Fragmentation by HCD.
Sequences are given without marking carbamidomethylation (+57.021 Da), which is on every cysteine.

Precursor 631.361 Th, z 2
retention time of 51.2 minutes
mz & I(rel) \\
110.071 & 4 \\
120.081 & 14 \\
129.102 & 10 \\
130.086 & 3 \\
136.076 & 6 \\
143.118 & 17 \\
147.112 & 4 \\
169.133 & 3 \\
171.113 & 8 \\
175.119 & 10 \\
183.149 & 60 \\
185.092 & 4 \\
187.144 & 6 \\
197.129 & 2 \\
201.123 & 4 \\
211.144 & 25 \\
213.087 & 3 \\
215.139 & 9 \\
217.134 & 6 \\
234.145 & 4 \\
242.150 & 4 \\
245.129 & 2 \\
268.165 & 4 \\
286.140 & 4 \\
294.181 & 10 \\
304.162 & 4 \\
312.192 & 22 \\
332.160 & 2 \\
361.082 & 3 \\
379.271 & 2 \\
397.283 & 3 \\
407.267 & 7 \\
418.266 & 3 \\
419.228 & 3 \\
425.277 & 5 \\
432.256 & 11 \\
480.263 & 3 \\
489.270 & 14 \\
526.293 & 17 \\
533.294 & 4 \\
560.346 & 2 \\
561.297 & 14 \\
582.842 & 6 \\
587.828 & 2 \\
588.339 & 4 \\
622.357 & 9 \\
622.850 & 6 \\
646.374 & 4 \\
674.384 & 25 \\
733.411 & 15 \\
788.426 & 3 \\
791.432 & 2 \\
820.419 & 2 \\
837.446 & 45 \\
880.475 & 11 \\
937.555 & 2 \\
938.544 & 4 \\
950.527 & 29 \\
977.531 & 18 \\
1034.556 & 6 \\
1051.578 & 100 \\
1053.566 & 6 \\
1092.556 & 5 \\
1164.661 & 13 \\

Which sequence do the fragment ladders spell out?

With a charge of 2+, the precursor at m/z 631.361 amounts to 1260.707 Da as a neutral molecule.

y ions in order from the C-terminus, measured from water plus a proton (19.018):
y1 175.119: +156.101 = R
y2 304.162: +129.043 = E
y3 432.256: +128.094 = K
y4 561.297: +129.041 = E
y5 674.384: +113.087 = L/I
y6 837.446: +163.062 = Y
y7 950.527: +113.081 = L/I
y8 1051.578: +101.051 = T
y9 1164.661: +113.083 = L/I
Difference between MH+ and the last y ion: 97.05 = P

b series, read from the N-terminus, starting from a proton (1.007):
b2 211.144: +210.137 = a gap that fits L/I + P (order open)
b3 312.192: +101.048 = T
b4 425.277: +113.085 = L/I
b5 588.339: +163.062 = Y

Peptide: PITLYLEKER | calculated mass: 1260.708 Da. The masses do not tell L from I, so that choice is not read from the ladders.

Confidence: 99%
Assigned peaks:
  136.076 Imm-Y
  175.119 y1+
  183.149 a2+
  187.144 IT-CO internal
  197.129 IT-H2O internal
  211.144 b2+
  215.139 IT internal
  294.181 b3-H2O+
  304.162 y2+
  312.192 b3+
  397.283 a4+
  407.267 b4-H2O+
  419.228 y6++
  425.277 b4+
  432.256 y3+
  526.293 y8++
  560.346 a5+
  561.297 y4+
  588.339 b5+
  622.357 parent-H2O++
  622.850 parent-NH3++
  674.384 y5+
  820.419 y6-NH3+
  837.446 y6+
  950.527 y7+
  1034.556 y8-NH3+
  1051.578 y8+
  1164.661 y9+